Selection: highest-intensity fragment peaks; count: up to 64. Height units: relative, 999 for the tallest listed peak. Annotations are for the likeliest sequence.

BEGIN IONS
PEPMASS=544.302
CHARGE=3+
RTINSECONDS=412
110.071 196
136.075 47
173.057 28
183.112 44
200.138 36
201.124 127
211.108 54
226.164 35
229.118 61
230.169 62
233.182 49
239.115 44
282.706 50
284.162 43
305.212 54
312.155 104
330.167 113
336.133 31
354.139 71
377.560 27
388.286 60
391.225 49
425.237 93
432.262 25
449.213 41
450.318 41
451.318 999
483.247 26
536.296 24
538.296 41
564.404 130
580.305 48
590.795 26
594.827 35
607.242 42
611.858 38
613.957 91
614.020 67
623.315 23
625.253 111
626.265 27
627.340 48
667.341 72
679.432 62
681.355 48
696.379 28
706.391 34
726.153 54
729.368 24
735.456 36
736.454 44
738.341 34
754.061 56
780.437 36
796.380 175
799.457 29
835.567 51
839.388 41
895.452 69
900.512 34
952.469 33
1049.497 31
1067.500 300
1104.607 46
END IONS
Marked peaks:
ion	m/z
y1 +K[TMTpro]	451.318
y1(2+)	226.164
y2 +I	564.404
y2(2+)	282.706
y3 +D	679.432
y4 +G	736.454
y8(2+)	594.827
b2 +[Acetyl]-SV	229.118
b3 +T	330.167
b5 +LH	580.305
b6 +T	681.355
b7 +D	796.380
b8 +V	895.452
b9 +G	952.469
b10 +D	1067.500
b11(2+) +I	590.795
b2-H2O	211.108
b3-H2O	312.155
b4-H2O	425.237
b10-H2O	1049.497
a2	201.124
prec-H2O(3+)	538.296
internal GD	173.057
internal HT	239.115
internal HTD	354.139
imm(H)	110.071
cleaved tag	305.212
Plausible peptides:
1. [Acetyl]-SVTLHTDVGDIK[TMTpro] (confidence 99%)
Theoretical neutral mass: 1629.8898 Da
Explained intensity: 65%
Bond coverage: 10 of 11
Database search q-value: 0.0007
Protein match: Peptidyl-prolyl cis-trans isomerase-like 3 (PPIL3, Q9H2H8)
Protein's organism: Homo sapiens
Precursor neutral mass: 1629.884 Da

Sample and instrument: Sample species: Homo sapiens. The digest was prepared with trypsin. Precursors were fragmented using HCD; instrument: Orbitrap Astral.